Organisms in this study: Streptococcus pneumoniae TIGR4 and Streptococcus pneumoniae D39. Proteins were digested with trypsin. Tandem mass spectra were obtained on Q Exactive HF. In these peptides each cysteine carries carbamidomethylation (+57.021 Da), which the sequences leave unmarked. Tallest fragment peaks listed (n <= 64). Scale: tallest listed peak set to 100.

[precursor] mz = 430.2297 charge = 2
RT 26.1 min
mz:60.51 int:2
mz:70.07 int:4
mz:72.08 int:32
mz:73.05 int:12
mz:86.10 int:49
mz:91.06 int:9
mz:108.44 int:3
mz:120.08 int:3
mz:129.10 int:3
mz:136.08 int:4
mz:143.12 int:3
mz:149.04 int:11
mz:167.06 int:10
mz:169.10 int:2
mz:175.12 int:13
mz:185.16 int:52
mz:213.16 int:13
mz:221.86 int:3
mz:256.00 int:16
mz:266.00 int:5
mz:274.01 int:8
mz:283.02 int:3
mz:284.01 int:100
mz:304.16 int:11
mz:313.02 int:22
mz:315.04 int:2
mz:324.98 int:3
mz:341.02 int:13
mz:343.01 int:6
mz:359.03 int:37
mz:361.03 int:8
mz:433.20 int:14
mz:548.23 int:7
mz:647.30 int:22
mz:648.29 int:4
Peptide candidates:
- VIVDEER [0.99]
Modified residues: none | Chemical formula: C36H62N10O14 | Calculated mass: 858.4447 Da | Precursor mass error: +0.2 ppm | Intensity explained: 42% | Backbone bonds with an ion: 5 of 6 | From protein: Endopeptidase O (pepO, A0A0H2ZQ35) | Observed mass: 858.445 Da
Fragment assignments:
mz:60.51 int:2 ?
mz:70.07 int:4 ?
mz:72.08 int:32 immonium V
mz:73.05 int:12 ?
mz:86.10 int:49 immonium L/I
mz:91.06 int:9 ?
mz:108.44 int:3 ?
mz:120.08 int:3 ?
mz:129.10 int:3 ?
mz:136.08 int:4 ?
mz:143.12 int:3 ?
mz:149.04 int:11 ?
mz:167.06 int:10 ?
mz:169.10 int:2 ?
mz:175.12 int:13 y1
mz:185.16 int:52 a2
mz:213.16 int:13 b2
mz:221.86 int:3 ?
mz:256.00 int:16 ?
mz:266.00 int:5 ?
mz:274.01 int:8 ?
mz:283.02 int:3 ?
mz:284.01 int:100 ?
mz:304.16 int:11 y2
mz:313.02 int:22 ?
mz:315.04 int:2 ?
mz:324.98 int:3 ?
mz:341.02 int:13 ?
mz:343.01 int:6 ?
mz:359.03 int:37 ?
mz:361.03 int:8 ?
mz:433.20 int:14 y3
mz:548.23 int:7 y4
mz:647.30 int:22 y5
mz:648.29 int:4 ?